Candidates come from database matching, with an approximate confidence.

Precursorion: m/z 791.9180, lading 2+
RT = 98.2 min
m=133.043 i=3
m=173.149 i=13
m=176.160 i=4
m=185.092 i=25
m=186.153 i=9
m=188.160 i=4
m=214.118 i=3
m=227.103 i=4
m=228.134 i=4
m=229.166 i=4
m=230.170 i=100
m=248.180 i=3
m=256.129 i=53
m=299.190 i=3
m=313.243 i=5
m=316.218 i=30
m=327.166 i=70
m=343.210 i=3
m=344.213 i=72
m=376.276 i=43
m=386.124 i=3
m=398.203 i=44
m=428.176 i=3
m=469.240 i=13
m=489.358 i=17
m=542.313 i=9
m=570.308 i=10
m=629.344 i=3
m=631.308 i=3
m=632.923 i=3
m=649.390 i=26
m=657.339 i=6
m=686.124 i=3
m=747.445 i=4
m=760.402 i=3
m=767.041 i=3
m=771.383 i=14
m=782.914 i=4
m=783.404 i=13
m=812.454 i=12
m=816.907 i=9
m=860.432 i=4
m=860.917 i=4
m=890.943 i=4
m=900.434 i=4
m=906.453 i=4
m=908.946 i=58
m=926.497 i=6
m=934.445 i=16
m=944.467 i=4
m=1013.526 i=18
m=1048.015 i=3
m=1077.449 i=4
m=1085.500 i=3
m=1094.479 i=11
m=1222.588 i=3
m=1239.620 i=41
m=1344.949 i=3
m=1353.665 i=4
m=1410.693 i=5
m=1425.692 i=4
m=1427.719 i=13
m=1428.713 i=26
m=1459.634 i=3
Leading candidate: [+229.1629]-NPESNYC[+57.0215]LK[+229.1629]
Reliability: 99%
PTMs: a TMT 6/10/11-plex tag on the N-terminus, carbamidomethylation on C7 and a TMT 6/10/11-plex tag on K9
Chemical formula: C63[13C]8H113N15[15N]2O21S
Calculated monoisotopic mass: 1581.8227 Da
Matched intensity: 52%
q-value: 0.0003
Measured neutral mass: 1581.821 Da
What each peak is:
m=133.043 i=3 "imm C(cam)"
m=173.149 i=13 "?"
m=176.160 i=4 "?"
m=185.092 i=25 "?"
m=186.153 i=9 "?"
m=188.160 i=4 "?"
m=214.118 i=3 "?"
m=227.103 i=4 "?"
m=228.134 i=4 "?"
m=229.166 i=4 "?"
m=230.170 i=100 "cleaved tag"
m=248.180 i=3 "?"
m=256.129 i=53 "?"
m=299.190 i=3 "?"
m=313.243 i=5 "?"
m=316.218 i=30 "a(1)"
m=327.166 i=70 "?"
m=343.210 i=3 "?"
m=344.213 i=72 "b(1)"
m=376.276 i=43 "y(1)"
m=386.124 i=3 "?"
m=398.203 i=44 "?"
m=428.176 i=3 "int(PESN)"
m=469.240 i=13 "?"
m=489.358 i=17 "y(2)"
m=542.313 i=9 "a(3)"
m=570.308 i=10 "b(3)"
m=629.344 i=3 "a(4)"
m=631.308 i=3 "?"
m=632.923 i=3 "?"
m=649.390 i=26 "y(3)"
m=657.339 i=6 "b(4)"
m=686.124 i=3 "?"
m=747.445 i=4 "?"
m=760.402 i=3 "?"
m=767.041 i=3 "?"
m=771.383 i=14 "b(5)"
m=782.914 i=4 "p-H2O²⁺"
m=783.404 i=13 "p-NH3²⁺"
m=812.454 i=12 "y(4)"
m=816.907 i=9 "?"
m=860.432 i=4 "?"
m=860.917 i=4 "?"
m=890.943 i=4 "?"
m=900.434 i=4 "?"
m=906.453 i=4 "a(6)"
m=908.946 i=58 "?"
m=926.497 i=6 "y(5)"
m=934.445 i=16 "b(6)"
m=944.467 i=4 "?"
m=1013.526 i=18 "y(6)"
m=1048.015 i=3 "?"
m=1077.449 i=4 "b(7)-NH3"
m=1085.500 i=3 "?"
m=1094.479 i=11 "b(7)"
m=1222.588 i=3 "y(8)-NH3"
m=1239.620 i=41 "y(8)"
m=1344.949 i=3 "?"
m=1353.665 i=4 "?"
m=1410.693 i=5 "?"
m=1425.692 i=4 "?"
m=1427.719 i=13 "?"
m=1428.713 i=26 "?"
m=1459.634 i=3 "?"

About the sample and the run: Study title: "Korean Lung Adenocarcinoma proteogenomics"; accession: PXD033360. The sample originates from Homo sapiens. Sample details: material: lung tissue; clinical group: never-smoker lung adenocarcinoma without EGFR or ALK alteration; extract: tryptic peptides, high-pH reversed-phase fraction, global proteome; fraction: 12. Cleavage enzyme: trypsin. Instrument = Q Exactive; fragmentation = HCD.